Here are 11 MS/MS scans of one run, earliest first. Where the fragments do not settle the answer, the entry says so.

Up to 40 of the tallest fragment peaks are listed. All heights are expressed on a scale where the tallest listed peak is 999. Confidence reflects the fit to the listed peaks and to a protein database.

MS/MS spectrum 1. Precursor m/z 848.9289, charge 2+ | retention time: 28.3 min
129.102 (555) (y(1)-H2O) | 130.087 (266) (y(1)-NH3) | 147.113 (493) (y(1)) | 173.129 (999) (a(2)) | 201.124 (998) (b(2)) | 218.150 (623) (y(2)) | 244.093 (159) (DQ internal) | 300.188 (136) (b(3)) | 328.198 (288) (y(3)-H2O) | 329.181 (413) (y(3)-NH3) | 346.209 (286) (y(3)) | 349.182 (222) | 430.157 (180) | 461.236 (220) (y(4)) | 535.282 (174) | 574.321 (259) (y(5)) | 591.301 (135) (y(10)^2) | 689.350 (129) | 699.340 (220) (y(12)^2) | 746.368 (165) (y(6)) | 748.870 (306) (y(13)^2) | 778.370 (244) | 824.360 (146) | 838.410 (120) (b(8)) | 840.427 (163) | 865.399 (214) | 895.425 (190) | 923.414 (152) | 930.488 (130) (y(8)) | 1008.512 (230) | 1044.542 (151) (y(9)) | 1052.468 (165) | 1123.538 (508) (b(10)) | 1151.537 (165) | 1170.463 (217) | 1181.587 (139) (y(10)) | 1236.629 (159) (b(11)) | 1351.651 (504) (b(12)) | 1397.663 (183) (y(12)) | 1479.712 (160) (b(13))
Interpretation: TVVTDHNAID(+57.02)LDQAK (0.65); or something else (0.35)

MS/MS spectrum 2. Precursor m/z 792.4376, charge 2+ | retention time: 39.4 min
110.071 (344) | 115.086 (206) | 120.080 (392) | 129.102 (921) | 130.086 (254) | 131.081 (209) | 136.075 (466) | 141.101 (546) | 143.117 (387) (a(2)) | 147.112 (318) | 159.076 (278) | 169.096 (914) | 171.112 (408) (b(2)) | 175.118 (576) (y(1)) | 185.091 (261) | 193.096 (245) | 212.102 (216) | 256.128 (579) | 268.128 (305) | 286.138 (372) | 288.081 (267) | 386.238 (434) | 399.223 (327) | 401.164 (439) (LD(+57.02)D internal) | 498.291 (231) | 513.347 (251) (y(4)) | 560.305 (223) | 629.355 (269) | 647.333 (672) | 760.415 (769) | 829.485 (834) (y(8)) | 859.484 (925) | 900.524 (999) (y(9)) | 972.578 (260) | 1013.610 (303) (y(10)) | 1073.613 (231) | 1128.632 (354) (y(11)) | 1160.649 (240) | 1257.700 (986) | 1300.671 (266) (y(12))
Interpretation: VALD(+57.02)DLAGSTAPLKR (0.35); or something else (0.65)

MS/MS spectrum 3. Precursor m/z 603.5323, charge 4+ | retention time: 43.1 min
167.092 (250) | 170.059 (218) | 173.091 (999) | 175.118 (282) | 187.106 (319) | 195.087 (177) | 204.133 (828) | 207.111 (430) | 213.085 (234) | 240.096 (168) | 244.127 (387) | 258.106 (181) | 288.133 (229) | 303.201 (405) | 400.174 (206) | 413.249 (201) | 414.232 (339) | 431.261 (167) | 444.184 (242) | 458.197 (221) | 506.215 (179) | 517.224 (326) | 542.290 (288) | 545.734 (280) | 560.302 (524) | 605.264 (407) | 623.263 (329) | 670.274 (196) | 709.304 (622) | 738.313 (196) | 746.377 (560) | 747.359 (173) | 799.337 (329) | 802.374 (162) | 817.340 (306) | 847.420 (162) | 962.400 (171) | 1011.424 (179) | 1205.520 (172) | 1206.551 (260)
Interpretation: not identified

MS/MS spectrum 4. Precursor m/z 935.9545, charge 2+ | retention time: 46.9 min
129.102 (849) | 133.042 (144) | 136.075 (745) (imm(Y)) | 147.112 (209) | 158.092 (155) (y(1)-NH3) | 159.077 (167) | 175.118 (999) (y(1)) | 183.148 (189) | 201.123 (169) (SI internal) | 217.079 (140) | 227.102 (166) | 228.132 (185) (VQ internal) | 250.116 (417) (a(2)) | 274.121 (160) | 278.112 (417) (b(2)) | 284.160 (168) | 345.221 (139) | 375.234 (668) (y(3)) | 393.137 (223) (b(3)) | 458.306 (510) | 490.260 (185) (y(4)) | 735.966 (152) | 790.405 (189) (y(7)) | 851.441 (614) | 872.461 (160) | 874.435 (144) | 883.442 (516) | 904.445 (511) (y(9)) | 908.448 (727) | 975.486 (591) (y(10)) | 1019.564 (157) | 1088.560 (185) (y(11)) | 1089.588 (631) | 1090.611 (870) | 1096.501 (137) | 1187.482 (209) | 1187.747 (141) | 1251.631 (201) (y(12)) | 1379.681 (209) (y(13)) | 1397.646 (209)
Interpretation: NYDVQYIAGGATQN(+0.98)SIR (0.98)
Modifications: deamidation on N14
Chemical formula: C80H123N23O29
Species: Phaeodactylum tricornutum

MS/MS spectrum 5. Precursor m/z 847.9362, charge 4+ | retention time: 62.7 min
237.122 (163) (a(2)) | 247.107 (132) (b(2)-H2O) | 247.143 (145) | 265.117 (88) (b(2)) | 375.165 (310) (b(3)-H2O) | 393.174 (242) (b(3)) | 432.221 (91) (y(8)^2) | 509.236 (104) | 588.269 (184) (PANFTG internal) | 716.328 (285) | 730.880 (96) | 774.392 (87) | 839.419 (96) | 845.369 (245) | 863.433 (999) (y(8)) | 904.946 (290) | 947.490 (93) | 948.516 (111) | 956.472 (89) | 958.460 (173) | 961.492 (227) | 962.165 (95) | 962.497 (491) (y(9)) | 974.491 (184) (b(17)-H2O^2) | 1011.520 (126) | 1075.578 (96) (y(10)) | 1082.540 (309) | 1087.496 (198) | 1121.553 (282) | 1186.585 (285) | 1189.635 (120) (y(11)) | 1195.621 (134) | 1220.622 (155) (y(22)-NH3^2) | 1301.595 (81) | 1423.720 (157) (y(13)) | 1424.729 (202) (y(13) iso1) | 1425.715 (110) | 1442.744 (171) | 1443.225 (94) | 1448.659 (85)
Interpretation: YTQIPQ(+0.98)LSSSRPLDIHQSFNIVPANFTGTR (0.15); or YTQIPQLSSSRPLDIHQ(+0.98)SFNIVPANFTGTR (0.15); or something else (0.70)
Same sequence; the site is what is uncertain.

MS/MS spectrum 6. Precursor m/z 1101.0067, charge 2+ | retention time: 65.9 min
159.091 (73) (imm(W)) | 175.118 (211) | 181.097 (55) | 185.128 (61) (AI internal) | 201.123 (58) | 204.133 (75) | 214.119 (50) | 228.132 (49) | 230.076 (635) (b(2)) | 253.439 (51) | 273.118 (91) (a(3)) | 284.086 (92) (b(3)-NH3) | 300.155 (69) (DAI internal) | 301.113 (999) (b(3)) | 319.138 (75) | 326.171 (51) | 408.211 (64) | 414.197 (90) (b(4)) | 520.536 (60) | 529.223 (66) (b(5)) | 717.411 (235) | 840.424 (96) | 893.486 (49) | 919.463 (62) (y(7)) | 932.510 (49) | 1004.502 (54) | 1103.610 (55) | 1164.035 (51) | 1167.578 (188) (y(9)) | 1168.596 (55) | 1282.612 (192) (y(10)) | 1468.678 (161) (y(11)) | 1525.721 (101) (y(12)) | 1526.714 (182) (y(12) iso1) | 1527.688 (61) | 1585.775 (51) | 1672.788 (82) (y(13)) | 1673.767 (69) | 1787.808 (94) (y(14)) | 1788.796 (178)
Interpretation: NDAIDFGWDTFDEE(+57.02)TKLK (0.20); or NDAIDFGWDTFDE(+57.02)ETKLK (0.20); or NDAIDFGWDTFD(+57.02)EETKLK (0.20); or NDAIDFGWDTFDEETK(+57.02)LK (0.05); or something else (0.35)
Same sequence; the site is what is uncertain.

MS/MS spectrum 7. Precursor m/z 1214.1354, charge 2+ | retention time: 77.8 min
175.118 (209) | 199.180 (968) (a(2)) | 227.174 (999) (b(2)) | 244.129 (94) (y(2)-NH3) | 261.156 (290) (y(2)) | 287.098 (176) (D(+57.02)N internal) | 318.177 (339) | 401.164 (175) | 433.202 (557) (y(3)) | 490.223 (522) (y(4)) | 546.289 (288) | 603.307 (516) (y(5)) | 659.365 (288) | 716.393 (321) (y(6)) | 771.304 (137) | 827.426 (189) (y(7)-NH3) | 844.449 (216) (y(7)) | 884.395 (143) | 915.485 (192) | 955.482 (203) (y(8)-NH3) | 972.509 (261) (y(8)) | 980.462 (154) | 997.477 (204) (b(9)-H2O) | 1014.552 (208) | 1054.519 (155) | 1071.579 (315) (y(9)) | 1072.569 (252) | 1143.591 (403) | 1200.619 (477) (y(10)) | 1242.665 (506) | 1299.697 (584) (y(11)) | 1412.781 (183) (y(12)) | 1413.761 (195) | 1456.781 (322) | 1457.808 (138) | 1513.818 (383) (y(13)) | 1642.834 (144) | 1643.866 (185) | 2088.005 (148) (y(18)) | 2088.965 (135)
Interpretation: IILDDNTETIVEVQQLLGD(+57.02)NK (0.75); or something else (0.25)

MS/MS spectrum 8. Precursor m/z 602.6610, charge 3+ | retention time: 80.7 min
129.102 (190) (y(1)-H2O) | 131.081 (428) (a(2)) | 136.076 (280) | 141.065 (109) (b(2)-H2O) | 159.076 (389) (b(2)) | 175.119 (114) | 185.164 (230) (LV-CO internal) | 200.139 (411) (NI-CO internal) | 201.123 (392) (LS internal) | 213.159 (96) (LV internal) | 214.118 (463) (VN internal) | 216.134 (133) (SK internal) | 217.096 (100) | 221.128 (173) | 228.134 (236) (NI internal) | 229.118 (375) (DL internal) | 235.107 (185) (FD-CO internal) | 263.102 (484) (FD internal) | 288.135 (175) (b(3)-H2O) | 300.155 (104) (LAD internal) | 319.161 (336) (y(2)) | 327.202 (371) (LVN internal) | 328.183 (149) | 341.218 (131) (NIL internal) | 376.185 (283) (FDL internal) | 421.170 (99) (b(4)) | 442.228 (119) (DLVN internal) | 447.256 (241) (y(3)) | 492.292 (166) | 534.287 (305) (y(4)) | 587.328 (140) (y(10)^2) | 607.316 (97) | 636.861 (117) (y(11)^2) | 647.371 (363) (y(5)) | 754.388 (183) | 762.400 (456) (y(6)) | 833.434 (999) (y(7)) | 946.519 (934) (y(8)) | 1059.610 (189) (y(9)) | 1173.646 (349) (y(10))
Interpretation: GTFDLVNILADLSKD(+57.02)K (0.75); or something else (0.25)

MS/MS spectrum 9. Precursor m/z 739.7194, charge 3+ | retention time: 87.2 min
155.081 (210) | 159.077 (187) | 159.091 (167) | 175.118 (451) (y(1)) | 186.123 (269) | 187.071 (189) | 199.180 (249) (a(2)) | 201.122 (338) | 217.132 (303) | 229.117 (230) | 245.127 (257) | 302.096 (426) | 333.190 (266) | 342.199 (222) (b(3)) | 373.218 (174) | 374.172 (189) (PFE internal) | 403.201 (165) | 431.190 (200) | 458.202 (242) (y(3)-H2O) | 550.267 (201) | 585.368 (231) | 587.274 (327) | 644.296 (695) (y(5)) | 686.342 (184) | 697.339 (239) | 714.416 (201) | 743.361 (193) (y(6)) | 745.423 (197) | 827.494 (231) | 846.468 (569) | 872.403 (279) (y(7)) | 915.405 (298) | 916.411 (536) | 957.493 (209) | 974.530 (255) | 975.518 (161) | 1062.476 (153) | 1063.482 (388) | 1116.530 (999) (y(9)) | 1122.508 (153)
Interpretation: LIDLGTFEVIPFEVPAED(+57.02)R (0.20); or LIDLGTFEVIPFEVPAE(+57.02)DR (0.20); or something else (0.60)
Same sequence; the site is what is uncertain.

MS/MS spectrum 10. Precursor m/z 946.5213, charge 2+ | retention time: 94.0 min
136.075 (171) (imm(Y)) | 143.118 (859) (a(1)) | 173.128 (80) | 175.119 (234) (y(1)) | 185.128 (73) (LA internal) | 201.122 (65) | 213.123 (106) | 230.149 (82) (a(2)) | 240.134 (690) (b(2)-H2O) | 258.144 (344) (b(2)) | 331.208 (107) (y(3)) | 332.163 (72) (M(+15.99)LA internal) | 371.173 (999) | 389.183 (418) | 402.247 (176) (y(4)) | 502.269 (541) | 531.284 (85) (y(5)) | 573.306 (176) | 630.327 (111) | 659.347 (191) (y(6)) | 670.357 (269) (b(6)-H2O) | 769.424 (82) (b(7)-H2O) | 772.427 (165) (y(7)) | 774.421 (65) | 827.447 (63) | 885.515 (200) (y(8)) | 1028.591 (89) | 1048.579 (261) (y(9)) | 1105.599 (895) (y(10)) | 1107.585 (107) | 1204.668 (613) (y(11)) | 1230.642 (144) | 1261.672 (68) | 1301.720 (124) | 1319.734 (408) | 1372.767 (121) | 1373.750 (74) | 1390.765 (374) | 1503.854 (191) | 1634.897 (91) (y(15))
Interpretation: (+57.02)-ISM(+15.99)LAVVGYLIQEAGVR (0.30); or something else (0.70)

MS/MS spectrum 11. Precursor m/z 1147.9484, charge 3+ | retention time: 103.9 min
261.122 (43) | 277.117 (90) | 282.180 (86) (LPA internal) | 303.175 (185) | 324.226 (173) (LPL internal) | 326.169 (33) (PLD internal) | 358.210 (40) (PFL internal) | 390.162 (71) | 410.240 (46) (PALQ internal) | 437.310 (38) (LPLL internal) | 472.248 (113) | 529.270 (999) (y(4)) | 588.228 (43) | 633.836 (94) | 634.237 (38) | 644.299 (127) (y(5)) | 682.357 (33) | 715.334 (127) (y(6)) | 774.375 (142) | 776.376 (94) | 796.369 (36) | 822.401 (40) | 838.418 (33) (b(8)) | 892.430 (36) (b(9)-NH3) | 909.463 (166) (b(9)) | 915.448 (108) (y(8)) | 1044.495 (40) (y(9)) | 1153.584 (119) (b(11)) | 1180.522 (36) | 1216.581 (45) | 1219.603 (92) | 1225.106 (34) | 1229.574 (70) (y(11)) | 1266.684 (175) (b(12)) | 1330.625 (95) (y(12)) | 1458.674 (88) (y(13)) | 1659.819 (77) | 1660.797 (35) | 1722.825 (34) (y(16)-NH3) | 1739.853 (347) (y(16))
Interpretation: LVDNPLDAAPFLPLLLPALQTNAESIADPE(+57.02)AR (0.25); or something else (0.75)

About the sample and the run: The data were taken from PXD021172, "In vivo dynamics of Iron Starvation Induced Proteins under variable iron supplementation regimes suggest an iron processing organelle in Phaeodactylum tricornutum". The sample is from Phaeodactylum tricornutum. The study follows the in vivo localisation of fluorescently tagged iron starvation induced proteins in the diatom Phaeodactylum tricornutum under different iron sources and iron status. A global proteomic analysis compared iron-deficient cells with iron-deficient cells exposed to the siderophore-analogue gallium-desferrichrome (Ga(III)-DFCH) to identify cellular responses to siderophores. The sample: material: cells. The proteins underwent trypsin digestion. Tandem mass spectra were obtained on Q Exactive Plus.